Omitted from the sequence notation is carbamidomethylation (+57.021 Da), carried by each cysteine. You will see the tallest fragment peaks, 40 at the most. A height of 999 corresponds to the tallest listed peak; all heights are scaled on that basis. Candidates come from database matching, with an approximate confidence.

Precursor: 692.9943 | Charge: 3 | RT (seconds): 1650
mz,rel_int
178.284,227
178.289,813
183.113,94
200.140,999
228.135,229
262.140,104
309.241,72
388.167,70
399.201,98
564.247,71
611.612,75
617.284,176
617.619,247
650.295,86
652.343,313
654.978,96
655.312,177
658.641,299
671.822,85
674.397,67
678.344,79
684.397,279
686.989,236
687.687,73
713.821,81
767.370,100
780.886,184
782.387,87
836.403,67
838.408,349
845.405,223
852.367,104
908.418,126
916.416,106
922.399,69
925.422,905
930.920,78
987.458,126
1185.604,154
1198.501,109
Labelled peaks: 262.140 -> y2; 399.201 -> y3; 652.343 -> y6; 767.370 -> y7; 838.408 -> y8; 1185.604 -> y11; 780.886 -> y14++; 845.405 -> y15++; 925.422 -> y16++; 617.284 -> y16+++; 654.978 -> y17+++; 228.135 -> b2; 388.167 -> b3; 908.418 -> b16++; 836.403 -> y15-H2O++; 916.416 -> y16-H2O++; 200.140 -> a2; 686.989 -> precursor-H2O+++; 617.619 -> y16+++ iso1; 655.312 -> y17+++ iso1
Leading candidate: NICECSKPHIAN[+0.9840]GPVHDK
Certainty: firm
PTMs: deamidation on N12; Elemental formula: C86H137N27O29S2; Calculated mass: 2075.9517 Da; Precursor error: +4.5 ppm; Matched intensity: 63%; Backbone bonds with an ion: 10 of 17; Protein: Uncharacterized protein YjjI (yjjI, P37342); Protein's organism: Escherichia coli; Stretches of unproven order: C5-K7, P8-I10, G13-V15, D17-K18

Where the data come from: Species sampled: Escherichia coli. The sample was digested using trypsin. Spectra were recorded on Orbitrap Fusion Lumos using HCD fragmentation.